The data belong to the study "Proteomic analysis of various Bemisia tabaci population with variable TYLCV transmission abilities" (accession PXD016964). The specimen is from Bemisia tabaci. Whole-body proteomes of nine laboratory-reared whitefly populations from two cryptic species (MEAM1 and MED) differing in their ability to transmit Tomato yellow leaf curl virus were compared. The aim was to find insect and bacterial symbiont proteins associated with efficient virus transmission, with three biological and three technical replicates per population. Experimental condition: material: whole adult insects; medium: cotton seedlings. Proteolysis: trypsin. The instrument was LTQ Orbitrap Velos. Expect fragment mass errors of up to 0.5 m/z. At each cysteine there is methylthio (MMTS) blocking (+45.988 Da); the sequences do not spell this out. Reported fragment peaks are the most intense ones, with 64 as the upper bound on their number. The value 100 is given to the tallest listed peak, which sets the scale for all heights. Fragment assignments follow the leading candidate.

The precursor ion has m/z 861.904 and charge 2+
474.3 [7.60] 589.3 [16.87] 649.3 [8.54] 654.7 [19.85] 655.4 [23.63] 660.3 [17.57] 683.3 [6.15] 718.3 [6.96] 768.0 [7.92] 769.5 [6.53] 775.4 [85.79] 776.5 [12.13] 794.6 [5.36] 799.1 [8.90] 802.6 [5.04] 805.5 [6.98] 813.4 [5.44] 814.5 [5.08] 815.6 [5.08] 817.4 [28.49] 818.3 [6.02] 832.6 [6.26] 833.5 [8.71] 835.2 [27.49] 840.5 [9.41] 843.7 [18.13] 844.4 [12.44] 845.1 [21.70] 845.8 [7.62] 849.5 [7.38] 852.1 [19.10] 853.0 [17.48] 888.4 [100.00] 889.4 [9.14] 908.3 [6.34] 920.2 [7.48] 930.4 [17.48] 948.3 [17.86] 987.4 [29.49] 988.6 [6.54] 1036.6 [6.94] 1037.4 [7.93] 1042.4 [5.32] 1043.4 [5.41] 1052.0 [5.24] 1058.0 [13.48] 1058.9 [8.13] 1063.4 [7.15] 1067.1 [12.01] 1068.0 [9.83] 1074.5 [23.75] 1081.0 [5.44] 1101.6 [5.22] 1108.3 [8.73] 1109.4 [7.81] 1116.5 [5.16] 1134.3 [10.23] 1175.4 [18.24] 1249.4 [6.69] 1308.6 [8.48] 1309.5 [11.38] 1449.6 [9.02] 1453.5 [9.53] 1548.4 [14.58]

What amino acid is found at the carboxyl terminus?
Arginine, symbol R.

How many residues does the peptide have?
Peptide length = 16 residues.

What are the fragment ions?
| m/z | ion |
|---|---|
| 474.3 | y4 |
| 589.3 | y5 |
| 649.3 | b6 |
| 660.3 | y6 |
| 775.4 | y7 |
| 776.5 | y7+i |
| 817.4 | b8-H2O |
| 818.3 | b8-H2O+i |
| 833.5 | y15^2 |
| 835.2 | b8 |
| 888.4 | y8 |
| 889.4 | y8+i |
| 930.4 | b9-H2O |
| 948.3 | b9 |
| 987.4 | y9 |
| 988.6 | y9+i |
| 1063.4 | b10 |
| 1074.5 | y10 |
| 1116.5 | b11-H2O |
| 1134.3 | b11 |
| 1175.4 | y11 |
| 1249.4 | b12 |
| 1453.5 | y13 |
| 1548.4 | b15 |

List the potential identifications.
GLVCETSVLDADEGIR
Estimated probability: 99%

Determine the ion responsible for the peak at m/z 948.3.
That's b9 at m/z 948.3, in other words the first 9 residues (GLVCETSVL), charge 1+.

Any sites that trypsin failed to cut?
There are none.